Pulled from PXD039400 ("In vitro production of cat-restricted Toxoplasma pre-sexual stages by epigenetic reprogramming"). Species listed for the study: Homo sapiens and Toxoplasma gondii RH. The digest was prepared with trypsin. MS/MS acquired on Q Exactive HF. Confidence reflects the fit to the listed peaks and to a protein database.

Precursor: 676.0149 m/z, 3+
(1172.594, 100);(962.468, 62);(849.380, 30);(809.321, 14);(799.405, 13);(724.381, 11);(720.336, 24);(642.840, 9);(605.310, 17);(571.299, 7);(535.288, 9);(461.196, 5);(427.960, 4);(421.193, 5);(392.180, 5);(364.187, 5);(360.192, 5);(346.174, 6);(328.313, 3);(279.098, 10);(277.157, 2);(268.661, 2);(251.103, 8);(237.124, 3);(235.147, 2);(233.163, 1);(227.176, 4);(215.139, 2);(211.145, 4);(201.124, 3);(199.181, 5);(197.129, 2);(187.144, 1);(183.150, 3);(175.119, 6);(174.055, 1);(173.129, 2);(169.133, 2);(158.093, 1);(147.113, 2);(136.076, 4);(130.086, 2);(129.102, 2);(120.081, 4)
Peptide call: DYIYTVVPLLEDALMDR
ID confidence: high
Mods: none | Molecular formula: C92H144N20O29S | Theoretical neutral mass: 2025.0129 Da | Precursor error: +4.9 ppm | Bonds covered: 8 of 16 | Source protein: Putative U2 small nuclear ribonucleoprotein family protein (BN1205_044490, B9QFB9) | Taxon: Toxoplasma gondii | Observed mass: 2025.023 Da | Order not fixed by the main ion series: D1-Y2, Y4-V7, P8-L9, A13-D16
Peak annotations: 1172.594 (y10), 962.468 (y8), 849.380 (y7), 720.336 (y6), 605.310 (y5), 279.098 (b2), 251.103 (a2), 175.119 (y1), 199.181 (internal LL-CO), 392.180 (b3), 364.187 (a3), 136.076 (immonium Y), 227.176 (internal LL), 211.145 (internal PL), 183.150 (internal PL-CO), 201.124 (internal TV), 173.129 (internal TV-CO), 169.133 (internal VP-CO), 277.157 (internal YI), 197.129 (internal VP), 158.093 (y1-NH3)